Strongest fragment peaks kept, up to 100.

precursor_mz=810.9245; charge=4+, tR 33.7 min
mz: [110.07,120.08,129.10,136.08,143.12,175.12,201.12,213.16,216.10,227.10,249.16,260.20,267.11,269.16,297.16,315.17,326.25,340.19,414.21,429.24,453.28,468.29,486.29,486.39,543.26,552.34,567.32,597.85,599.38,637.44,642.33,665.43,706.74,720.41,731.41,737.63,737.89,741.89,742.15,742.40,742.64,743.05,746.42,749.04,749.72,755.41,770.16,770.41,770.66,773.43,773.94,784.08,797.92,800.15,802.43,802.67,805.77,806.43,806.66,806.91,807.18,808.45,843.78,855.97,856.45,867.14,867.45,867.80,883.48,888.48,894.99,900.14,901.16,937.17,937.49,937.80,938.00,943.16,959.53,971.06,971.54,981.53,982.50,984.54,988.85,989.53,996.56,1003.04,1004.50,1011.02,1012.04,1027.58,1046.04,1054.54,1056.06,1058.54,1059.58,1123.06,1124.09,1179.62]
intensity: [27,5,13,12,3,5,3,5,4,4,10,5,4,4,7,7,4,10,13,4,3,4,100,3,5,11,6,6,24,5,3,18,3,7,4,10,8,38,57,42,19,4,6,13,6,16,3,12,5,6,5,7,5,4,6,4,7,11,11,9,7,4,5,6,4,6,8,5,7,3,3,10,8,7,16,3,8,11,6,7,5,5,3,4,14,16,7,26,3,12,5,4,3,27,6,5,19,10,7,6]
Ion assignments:
y1 175.12
y7 731.41
y10 1004.50
y14^2 755.41
y16^2 855.97
y17^2 937.49
y18^2 1011.02
y19^2 1054.54
y20^2 1123.06
y20^3 749.04
y21^2 1179.62
y24^3 867.14
y25^3 900.14
y26^3 943.16
y27^3 988.85
b3 414.21
b4 543.26
b5 642.33
b8 883.48
b9 996.56
b10^2 567.32
y14-H2O^2 746.42
y19-NH3^2 1046.04
a2 249.16
p-H2O^4 806.43
p-NH3^4 806.66
H immonium 110.07
F immonium 120.08
Y immonium 136.08
p-NH3^4 13C 806.91
Proposed peptide: YLHEVAGLLHSFYNSHRVITGDEALTAAR
Conf.: fairly high
Theoretical neutral mass: 3239.6476 Da
Error: +6.6 ppm
Share of listed intensity explained: 30%
Bonds covered: 14 of 28
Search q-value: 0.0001
Order not shown by the fragments: Y1-L2, A6-L8, N14-S15, H16-I19, T20-D22, E23-A28

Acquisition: In terms of species, the sample is from Desulfofundulus sp. TPOSR. Recorded for this sample: strain: TPOSR (DSM 110707); genome: GCF_011393055.1; material: cells; treatment: lactate (20 mM) as electron donor; time: mid-exponential phase. Protein cleavage by trypsin. Spectra were acquired by HCD fragmentation; the instrument was Orbitrap Exploris 480.